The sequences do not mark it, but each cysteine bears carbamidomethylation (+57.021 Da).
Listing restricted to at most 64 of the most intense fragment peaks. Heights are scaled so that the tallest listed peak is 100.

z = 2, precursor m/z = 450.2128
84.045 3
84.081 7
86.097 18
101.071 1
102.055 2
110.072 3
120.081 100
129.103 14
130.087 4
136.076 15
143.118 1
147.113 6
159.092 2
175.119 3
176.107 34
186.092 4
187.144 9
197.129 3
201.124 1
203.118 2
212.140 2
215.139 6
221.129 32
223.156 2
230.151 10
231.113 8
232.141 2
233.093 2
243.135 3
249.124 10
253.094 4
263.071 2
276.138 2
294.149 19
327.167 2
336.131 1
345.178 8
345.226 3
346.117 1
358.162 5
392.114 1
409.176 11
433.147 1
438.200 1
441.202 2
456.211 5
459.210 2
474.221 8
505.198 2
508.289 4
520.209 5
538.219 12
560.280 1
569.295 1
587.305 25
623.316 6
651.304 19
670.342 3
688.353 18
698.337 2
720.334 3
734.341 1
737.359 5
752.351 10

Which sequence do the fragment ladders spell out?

The neutral mass calculated from the precursor m/z 450.2128 and charge 2+ is 898.411 Da.

Series: y; read from: C-terminus; start: water plus a proton (19.018):
y1 147.113: +128.095 = K
y2 294.149: +147.036 = M(+15.99)
y3 409.176: +115.027 = D
y4 538.219: +129.043 = E
y5 651.304: +113.085 = L/I
y6 752.351: +101.047 = T
Taking the last y ion from MH+ leaves 147.07 = F

FTLEDM[Oxidation]K matches; calculated mass 898.411 Da. Caveat: nothing in these steps tells L from I.

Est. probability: 99%
Ion assignments: 84.045 imm(E-18), 84.081 imm(K-17), 86.097 imm(L/I), 102.055 imm(E), 120.081 imm(F), 129.103 y1-18, 130.087 y1-17, 147.113 y1, 187.144 internal TL-28, 197.129 internal TL-18, 215.139 internal TL, 221.129 a2, 230.151 y2-64, 231.113 b2-18, 243.135 internal LE, 249.124 b2, 263.071 internal DM[Oxidation], 276.138 y2-18, 294.149 y2, 345.178 y3-64, 358.162 internal LED, 392.114 internal EDM[Oxidation], 409.176 y3, 459.210 internal TLED, 474.221 y4-64, 505.198 internal LEDM[Oxidation], 520.209 y4-18, 538.219 y4, 587.305 y5-64, 651.304 y5, 688.353 y6-64, 734.341 y6-18, 752.351 y6